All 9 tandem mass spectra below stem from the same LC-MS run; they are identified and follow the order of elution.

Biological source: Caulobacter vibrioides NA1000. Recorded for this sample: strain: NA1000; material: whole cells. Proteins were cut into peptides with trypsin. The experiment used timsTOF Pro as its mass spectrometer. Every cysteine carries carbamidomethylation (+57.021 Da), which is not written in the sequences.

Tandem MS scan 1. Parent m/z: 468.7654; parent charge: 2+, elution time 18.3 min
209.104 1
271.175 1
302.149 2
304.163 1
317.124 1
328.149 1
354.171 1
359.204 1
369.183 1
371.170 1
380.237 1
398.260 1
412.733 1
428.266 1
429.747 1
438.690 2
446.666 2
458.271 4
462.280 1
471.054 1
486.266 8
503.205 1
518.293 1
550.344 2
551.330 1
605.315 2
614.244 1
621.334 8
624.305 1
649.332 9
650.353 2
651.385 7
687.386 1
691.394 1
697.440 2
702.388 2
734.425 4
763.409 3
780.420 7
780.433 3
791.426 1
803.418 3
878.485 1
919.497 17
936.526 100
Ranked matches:
* RETVYLR 0.99
Modifications: none
Molecular formula: C41H69N13O12
Bonds covered: 5 of 6
Observed mass: 935.516 Da
Fragment ions:
ion	m/z
y2-NH3	271.18
a3	359.20
b3-H2O	369.18
a4	458.27
b4	486.27
y4	550.34
a5	621.33
b5	649.33
y5	651.39
y6-NH3	763.41
y6	780.42
precursor	936.53

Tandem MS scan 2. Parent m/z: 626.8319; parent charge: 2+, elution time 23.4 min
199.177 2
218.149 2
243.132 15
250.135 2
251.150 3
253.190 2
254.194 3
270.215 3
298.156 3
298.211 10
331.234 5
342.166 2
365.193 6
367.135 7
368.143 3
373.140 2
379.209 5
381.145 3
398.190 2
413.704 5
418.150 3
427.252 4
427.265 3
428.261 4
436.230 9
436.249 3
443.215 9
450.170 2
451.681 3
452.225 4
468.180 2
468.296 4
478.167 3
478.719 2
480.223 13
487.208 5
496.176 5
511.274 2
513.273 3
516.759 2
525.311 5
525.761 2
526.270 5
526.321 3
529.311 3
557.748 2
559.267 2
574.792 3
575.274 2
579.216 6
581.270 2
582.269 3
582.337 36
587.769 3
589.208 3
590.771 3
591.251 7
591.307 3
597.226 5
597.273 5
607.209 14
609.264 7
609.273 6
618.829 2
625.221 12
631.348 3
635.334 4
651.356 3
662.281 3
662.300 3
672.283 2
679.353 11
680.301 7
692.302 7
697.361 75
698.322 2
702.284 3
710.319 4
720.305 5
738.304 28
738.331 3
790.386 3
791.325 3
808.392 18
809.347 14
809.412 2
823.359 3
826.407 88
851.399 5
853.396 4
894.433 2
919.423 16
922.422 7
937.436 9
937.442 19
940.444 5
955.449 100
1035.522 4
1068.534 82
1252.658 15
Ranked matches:
* EFNAIYPSLAK 0.90
Modifications: none
Molecular formula: C59H89N13O17
Bonds covered: 4 of 10
Observed mass: 1251.649 Da
Fragment ions:
ion	m/z
y2	218.15
y3	331.23
b5	575.27
b6	738.33
a8	894.43
b8	922.42
b9	1035.52

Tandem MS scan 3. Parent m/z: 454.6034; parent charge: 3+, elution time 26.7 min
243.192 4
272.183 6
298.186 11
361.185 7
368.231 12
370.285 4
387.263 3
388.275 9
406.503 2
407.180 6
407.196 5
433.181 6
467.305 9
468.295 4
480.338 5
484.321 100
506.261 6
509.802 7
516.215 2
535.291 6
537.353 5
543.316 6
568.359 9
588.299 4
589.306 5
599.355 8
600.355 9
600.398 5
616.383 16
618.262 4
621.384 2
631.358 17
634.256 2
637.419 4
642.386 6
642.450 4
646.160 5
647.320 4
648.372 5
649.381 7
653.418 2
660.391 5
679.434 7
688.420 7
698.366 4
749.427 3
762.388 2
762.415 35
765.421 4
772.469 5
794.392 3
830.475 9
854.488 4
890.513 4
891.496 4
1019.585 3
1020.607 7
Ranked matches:
* MVLKKYDPVIR 0.99
Modifications: none
Molecular formula: C63H108N16O15S
Bonds covered: 5 of 10
Observed mass: 1360.788 Da
Fragment ions:
ion	m/z
internal LKK	370.29
internal KYD	407.20
y4-NH3	467.31
y4	484.32
y8++	509.80
internal KKYD	535.29
y5	599.36
b5	600.40
y6	762.42
y7	890.51

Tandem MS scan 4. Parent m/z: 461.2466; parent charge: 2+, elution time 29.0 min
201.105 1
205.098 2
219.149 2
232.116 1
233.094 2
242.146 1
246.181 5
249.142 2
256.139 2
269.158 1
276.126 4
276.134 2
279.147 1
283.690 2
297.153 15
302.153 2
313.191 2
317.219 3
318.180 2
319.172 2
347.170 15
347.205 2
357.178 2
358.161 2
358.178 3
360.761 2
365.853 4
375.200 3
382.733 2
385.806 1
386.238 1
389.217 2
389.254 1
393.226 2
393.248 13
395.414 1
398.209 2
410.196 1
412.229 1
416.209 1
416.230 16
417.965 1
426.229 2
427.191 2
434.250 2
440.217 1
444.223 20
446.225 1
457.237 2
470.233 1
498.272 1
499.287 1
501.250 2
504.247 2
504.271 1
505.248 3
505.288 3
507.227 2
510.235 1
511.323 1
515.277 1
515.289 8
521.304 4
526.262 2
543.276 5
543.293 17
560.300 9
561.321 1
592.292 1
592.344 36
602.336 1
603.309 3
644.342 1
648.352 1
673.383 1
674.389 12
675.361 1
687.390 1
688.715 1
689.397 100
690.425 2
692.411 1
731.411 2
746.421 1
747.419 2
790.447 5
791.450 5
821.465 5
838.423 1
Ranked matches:
* MTPAQFVK 0.99
Modifications: none
Molecular formula: C42H68N10O11S
Bonds covered: 6 of 7
Observed mass: 920.479 Da
Fragment ions:
ion	m/z
a2	205.10
b2	233.09
y2	246.18
internal QF	276.13
internal PAQ	297.15
a3	302.15
internal AQF	347.17
internal QFV	375.20
y3	393.25
internal PAQF	444.22
y4	521.30
internal PAQFV	543.29
y5	592.34
y6	689.40
y7	790.45

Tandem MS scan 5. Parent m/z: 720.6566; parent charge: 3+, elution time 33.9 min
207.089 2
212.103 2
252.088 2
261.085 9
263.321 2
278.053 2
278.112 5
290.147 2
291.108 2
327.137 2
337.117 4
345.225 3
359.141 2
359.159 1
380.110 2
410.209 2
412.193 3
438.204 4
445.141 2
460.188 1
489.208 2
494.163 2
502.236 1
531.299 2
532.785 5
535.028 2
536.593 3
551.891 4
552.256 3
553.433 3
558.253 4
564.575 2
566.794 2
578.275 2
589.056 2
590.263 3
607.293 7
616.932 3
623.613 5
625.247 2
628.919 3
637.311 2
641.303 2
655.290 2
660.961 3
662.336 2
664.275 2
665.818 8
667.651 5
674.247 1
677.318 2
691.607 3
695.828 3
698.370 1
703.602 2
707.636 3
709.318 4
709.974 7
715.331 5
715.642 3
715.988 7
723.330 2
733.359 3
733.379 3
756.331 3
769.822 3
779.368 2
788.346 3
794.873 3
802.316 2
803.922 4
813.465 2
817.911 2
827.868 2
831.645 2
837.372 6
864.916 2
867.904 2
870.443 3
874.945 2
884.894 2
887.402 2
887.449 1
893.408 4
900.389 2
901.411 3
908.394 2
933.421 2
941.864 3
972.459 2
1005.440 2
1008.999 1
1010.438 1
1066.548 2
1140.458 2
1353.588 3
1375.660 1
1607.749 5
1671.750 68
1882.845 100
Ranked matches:
* YNPNPEDAEM(+15.99)LHAMADAVR 0.98
Modifications: oxidation on M10
Molecular formula: C90H138N26O32S2
Bonds covered: 9 of 18
Observed mass: 2158.948 Da
Fragment ions:
ion	m/z
internal NP	212.10
b2-NH3	261.09
b2	278.11
y3	345.23
b4	489.21
y5	531.30
y6	662.34
y12++	665.82
y13++	723.33
y7	733.36
y15-NH3++	827.87
y16-NH3++	884.89
y16++	893.41
y17-NH3++	933.42
y10-CH4SO	1066.55
y15-CH4SO	1607.75
y15	1671.75
y17	1882.85

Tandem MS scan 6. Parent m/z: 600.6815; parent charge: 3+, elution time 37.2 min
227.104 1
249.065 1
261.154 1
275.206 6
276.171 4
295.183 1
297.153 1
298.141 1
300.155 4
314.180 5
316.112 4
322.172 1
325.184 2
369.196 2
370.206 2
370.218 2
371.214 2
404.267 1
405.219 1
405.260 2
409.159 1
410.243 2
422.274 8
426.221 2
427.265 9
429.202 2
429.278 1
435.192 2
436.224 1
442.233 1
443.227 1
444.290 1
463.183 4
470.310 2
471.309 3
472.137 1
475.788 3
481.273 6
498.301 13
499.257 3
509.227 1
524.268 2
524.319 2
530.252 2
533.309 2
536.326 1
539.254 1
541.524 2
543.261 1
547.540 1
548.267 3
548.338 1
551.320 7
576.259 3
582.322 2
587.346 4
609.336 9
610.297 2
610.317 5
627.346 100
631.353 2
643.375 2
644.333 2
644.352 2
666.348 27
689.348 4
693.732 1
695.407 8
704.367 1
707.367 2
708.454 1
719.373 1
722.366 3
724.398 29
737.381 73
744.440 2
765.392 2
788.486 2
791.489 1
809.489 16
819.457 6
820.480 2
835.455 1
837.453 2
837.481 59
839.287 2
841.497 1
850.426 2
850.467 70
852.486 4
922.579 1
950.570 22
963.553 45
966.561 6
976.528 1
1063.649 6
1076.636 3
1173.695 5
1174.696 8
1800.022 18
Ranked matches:
* KGQLAEPILLADEFKK 0.99
Modifications: none
Molecular formula: C83H138N20O24
Bonds covered: 12 of 15
Observed mass: 1799.023 Da
Fragment ions:
ion	m/z
internal EP	227.10
y2	275.21
internal FK	276.17
b3-NH3	297.15
internal AEP	298.14
internal LAD	300.16
b3	314.18
internal ADE	316.11
y6++	369.20
internal GQLA	370.21
y3-H2O	404.27
b4-NH3	410.24
y3	422.27
b4	427.27
internal ADEF	463.18
a5	470.31
b9++	475.79
b5-NH3	481.27
b5	498.30
y4-H2O	533.31
y4	551.32
y10++	587.35
b6-H2O	609.34
b6-NH3	610.32
b6	627.35
y5	666.35
b7-NH3	707.37
y6-H2O	719.37
b7	724.40
y6	737.38
a8	809.49
b8-H2O	819.46
b8	837.48
y7	850.47
b9	950.57
y8	963.55
b10	1063.65
y9	1076.64
y10	1173.70
precursor	1800.02

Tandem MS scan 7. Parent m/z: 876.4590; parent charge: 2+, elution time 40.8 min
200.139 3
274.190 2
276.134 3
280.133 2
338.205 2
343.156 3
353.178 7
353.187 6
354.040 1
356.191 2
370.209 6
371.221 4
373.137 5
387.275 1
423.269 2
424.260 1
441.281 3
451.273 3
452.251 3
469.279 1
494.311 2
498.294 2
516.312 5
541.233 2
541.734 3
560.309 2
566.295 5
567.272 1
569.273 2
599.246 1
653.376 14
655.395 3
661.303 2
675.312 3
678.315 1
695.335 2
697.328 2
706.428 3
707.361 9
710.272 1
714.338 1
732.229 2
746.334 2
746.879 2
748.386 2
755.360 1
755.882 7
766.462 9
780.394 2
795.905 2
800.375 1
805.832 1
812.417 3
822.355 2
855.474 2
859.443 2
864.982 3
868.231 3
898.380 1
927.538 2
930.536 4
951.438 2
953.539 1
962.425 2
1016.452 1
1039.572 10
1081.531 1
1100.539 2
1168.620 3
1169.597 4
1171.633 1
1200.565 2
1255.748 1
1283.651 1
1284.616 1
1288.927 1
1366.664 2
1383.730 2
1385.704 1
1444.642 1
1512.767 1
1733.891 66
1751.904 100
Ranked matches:
* QLQVDESWIHEIVR 0.99
Modifications: none
Molecular formula: C78H122N22O24
Bonds covered: 12 of 13
Observed mass: 1750.903 Da
Fragment ions:
ion	m/z
y2	274.19
b3-NH3	353.18
b3	370.21
y3	387.28
a4	441.28
b4-H2O	451.27
b4-NH3	452.25
b4	469.28
y4-H2O	498.29
y4	516.31
b5-H2O	566.30
b5-NH3	567.27
y5	653.38
b6-H2O	695.34
y12-H2O++	746.88
y12++	755.88
y6	766.46
b13-H2O++	780.39
b7	800.38
y13++	812.42
y8	1039.57
b9-H2O	1081.53
y9	1168.62
y10	1283.65
precursor	1751.90

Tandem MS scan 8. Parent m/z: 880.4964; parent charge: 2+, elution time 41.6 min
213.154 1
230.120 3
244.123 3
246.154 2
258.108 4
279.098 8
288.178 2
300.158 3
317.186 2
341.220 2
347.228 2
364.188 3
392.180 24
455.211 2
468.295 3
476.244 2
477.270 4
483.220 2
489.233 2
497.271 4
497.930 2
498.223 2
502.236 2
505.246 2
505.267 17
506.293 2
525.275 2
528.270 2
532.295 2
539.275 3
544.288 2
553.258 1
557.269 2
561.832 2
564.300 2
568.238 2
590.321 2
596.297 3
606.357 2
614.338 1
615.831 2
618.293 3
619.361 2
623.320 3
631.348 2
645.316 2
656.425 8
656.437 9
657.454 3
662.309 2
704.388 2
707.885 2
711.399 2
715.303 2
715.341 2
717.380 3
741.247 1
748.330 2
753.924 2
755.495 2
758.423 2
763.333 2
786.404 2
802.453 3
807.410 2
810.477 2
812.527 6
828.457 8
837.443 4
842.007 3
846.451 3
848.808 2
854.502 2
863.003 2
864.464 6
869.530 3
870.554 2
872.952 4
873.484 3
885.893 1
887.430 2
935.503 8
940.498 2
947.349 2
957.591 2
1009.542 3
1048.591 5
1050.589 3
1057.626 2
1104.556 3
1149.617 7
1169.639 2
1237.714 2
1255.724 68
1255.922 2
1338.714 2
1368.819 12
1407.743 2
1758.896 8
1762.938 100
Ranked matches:
* YDILPTTSGGVPLVVTK 0.99
Modifications: none
Molecular formula: C81H134N18O25
Bonds covered: 9 of 16
Observed mass: 1758.978 Da
Fragment ions:
ion	m/z
b2	279.10
internal PTT	300.16
y3	347.23
a3	364.19
b3	392.18
a4	477.27
b4	505.27
y13-H2O++	619.36
y6	656.44
y7	755.50
b7-H2O	786.40
y8	812.53
y9	869.53
y11	1057.63
b11	1104.56
y13-H2O	1237.71
y13	1255.72
y14	1368.82

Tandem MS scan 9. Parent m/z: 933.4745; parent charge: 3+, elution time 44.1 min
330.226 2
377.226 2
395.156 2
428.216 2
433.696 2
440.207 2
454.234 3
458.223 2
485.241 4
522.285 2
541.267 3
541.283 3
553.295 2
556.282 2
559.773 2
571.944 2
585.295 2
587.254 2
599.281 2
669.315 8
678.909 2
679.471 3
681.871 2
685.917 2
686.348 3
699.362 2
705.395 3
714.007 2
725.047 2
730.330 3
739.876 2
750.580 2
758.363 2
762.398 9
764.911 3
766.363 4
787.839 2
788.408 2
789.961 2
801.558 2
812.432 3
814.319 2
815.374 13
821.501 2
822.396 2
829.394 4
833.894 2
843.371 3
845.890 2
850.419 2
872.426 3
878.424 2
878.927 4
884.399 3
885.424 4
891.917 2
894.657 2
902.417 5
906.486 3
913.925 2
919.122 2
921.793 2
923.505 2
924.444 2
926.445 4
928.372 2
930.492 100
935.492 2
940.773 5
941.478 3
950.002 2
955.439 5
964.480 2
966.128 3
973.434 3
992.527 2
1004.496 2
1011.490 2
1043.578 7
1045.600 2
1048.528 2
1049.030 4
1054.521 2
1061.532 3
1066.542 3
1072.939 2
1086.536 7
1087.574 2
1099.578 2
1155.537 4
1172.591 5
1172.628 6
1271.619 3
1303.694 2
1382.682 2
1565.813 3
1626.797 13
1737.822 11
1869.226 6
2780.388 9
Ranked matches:
* GVTVDDVESALNAQNLELPAGSLESAAK 0.90
Modifications: none
Molecular formula: C118H196N32O46
Bonds covered: 10 of 27
Observed mass: 2797.402 Da
Fragment ions:
ion	m/z
b5-H2O	454.23
internal QNLE	485.24
y11++	522.29
b7	686.35
y8	762.40
b8	815.37
b9-H2O	884.40
b9	902.42
y10	930.49
b10-H2O	955.44
b10	973.43
y20++	992.53
y11	1043.58
y21-NH3++	1048.53
y21-NH3++ 13C	1049.03
b11	1086.54
y12	1172.63
b13	1271.62
b16	1626.80
b17-H2O	1737.82